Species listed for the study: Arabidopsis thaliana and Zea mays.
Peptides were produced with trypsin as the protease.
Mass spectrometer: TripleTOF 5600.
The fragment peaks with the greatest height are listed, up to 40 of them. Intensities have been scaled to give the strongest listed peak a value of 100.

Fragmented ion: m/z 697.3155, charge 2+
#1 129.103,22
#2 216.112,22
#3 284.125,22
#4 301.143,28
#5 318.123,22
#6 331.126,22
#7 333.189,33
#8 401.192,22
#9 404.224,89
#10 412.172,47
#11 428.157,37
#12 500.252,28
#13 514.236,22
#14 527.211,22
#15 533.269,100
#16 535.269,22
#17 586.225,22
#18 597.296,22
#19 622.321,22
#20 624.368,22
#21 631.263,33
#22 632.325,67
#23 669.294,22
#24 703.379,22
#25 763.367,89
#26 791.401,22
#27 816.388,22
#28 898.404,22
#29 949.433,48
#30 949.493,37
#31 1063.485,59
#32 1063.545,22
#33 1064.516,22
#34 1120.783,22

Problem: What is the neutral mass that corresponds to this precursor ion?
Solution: The expression (m/z − 1.00728) × 2 evaluates to 1392.616 Da.

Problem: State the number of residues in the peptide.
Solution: It has 12 residues.

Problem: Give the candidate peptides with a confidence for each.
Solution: SDQNWMVEAGEK, strong, 90%

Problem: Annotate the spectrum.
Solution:
y1-18 129.10
internal WM 318.12
b3 331.13
y3 333.19
y4 404.22
b4-17 428.16
y5 533.27
b5 631.26
y6 632.33
y7 763.37
y8 949.43
y9 1063.49

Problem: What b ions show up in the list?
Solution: b3 and b5.

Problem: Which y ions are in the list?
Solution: y3, y4, y5, y6, y7, y8 and y9.